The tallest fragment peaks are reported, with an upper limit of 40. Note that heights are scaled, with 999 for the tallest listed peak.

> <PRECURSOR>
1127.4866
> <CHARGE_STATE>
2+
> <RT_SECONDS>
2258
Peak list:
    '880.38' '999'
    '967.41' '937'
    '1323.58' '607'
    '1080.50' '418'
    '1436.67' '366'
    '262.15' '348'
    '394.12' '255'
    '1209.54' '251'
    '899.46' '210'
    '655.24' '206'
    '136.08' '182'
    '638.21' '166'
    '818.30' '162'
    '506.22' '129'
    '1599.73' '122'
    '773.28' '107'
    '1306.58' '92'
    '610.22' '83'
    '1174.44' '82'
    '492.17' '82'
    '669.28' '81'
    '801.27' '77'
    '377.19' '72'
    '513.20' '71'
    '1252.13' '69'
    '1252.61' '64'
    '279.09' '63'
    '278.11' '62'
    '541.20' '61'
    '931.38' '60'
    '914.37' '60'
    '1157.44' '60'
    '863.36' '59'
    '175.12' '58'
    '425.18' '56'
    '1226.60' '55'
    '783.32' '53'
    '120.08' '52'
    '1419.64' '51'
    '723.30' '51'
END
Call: YDDFNYLNELSPNYEDSR 0.99
Formula: C99H136N24O37; Calculated mass: 2252.9498 Da; Mass error: +3.9 ppm; Backbone bonds with an ion: 14 of 17; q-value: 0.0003; Measured neutral mass: 2252.959 Da
Interpreted peaks: y1 at 175.12; y2 at 262.15; y4 at 506.22; y5 at 669.28; y7 at 880.38; y8 at 967.41; y9 at 1080.50; y10 at 1209.54; y11 at 1323.58; y12 at 1436.67; y13 at 1599.73; b2 at 279.09; b3 at 394.12; b4 at 541.20; b5 at 655.24; b6 at 818.30; b7 at 931.38; y7-NH3 at 863.36; y12-NH3 at 1419.64; b5-NH3 at 638.21; b6-NH3 at 801.27; b9-NH3 at 1157.44; a4 at 513.20; int. NY at 278.11; int. FNY at 425.18; int. DDFN at 492.17; imm F at 120.08; imm Y at 136.08

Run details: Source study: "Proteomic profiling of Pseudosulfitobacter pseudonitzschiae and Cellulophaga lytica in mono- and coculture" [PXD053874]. Species in the dataset: Cellulophaga lytica and Pseudosulfitobacter pseudonitzschiae. The sample: material: cells from agar colonies; medium: RMAR agar (1.2% agar). The peptides come from proteins digested with trypsin. Precursors were fragmented using HCD; instrument: Orbitrap Exploris 480.